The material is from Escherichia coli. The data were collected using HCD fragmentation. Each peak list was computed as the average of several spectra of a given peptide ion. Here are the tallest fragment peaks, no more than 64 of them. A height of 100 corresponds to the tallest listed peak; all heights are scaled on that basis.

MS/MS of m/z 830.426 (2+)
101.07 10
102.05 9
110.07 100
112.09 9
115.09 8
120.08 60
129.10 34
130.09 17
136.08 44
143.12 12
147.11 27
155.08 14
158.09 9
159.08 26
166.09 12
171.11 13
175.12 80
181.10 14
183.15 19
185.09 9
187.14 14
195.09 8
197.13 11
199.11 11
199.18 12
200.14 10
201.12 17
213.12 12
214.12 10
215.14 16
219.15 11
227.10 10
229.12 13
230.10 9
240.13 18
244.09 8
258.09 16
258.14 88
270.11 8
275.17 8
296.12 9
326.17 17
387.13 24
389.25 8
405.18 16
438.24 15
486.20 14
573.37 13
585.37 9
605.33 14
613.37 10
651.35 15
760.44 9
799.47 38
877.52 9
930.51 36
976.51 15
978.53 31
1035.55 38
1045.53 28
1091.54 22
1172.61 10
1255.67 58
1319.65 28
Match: TGVM[+15.9949]PLDMPESVLVR
Match confidence: 99%
Mods: oxidation on M4 | Share of listed intensity explained: 35% | Residues whose order the peaks leave open: T1-G2, P5-L6, P9-E10, S11-V14
Fragment matches:
102.05 Imm-E
112.09 Imm-R-NH3
158.09 y1-NH3
159.08 b2
175.12 y1
240.13 b3-H2O
258.14 b3
326.17 int PLD
405.18 b4
438.24 b5-CH4SO
573.37 y5
799.47 y7
930.51 y8
1045.53 y9
1255.67 y11